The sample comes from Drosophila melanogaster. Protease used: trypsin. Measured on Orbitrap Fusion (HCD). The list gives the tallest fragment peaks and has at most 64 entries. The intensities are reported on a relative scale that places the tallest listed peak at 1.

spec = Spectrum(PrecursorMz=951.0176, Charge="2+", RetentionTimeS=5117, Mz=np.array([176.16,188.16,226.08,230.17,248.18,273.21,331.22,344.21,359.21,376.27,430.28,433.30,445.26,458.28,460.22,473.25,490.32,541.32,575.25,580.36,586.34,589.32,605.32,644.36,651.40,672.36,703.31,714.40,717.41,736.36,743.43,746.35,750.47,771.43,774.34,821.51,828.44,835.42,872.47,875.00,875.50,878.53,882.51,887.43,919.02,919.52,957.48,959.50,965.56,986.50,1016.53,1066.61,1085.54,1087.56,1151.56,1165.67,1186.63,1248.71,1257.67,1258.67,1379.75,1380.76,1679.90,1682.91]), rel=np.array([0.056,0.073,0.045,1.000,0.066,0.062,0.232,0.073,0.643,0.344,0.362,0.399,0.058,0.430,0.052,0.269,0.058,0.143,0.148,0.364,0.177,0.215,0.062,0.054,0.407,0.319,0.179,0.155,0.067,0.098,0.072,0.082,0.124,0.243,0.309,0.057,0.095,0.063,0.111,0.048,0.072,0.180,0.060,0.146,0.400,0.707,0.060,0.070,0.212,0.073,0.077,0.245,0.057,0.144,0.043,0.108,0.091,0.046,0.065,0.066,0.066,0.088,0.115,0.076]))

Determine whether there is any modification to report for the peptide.
Yes, specifically a TMT 6/10/11-plex tag on the N-terminus, oxidation on M4 and a TMT 6/10/11-plex tag on K14.

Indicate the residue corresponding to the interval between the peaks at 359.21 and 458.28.
The spacing of 99.07 matches valine (V), whose residue mass is 99.07.

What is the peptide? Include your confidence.
[TMT6plex]-EVMM[Oxidation]VTSGAVAFGK[TMT6plex] (high); alternatively [TMT6plex]-EVM[Oxidation]MVTSGAVAFGK[TMT6plex] (very low)
Positional isomers that this scan does not fully resolve.

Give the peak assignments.
230.17 [tag ion], 331.22 [a1], 359.21 [b1], 376.27 [y1], 430.28 [a2], 433.30 [y2], 458.28 [b2], 580.36 [y3], 589.32 [b3], 651.40 [y4], 672.36 [b4-CH4SO], 736.36 [b4], 750.47 [y5], 771.43 [b5-CH4SO], 821.51 [y6], 835.42 [b5], 872.47 [b6-CH4SO], 878.53 [y7], 919.02 [precursor-CH4SO++], 919.52 [precursor-CH4SO++ iso1], 959.50 [b7-CH4SO], 965.56 [y8], 1016.53 [b8-CH4SO], 1066.61 [y9], 1087.56 [b9-CH4SO], 1151.56 [b9], 1165.67 [y10], 1186.63 [b10-CH4SO], 1248.71 [y11-CH4SO], 1257.67 [b11-CH4SO], 1258.67 [b11-CH4SO iso1], 1379.75 [y12-CH4SO], 1380.76 [y12-CH4SO iso1]

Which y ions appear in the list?
y1, y2, y3, y4, y5, y6, y7, y8, y9 and y10.

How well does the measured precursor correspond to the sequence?
A theoretical m/z of 951.0175 puts the error at +0.1 ppm.

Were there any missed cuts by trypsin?
No missed cleavages.

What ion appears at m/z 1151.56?
At m/z 1151.56: b9, corresponding to the first 9 residues (EVMMVTSGA), charge 1+.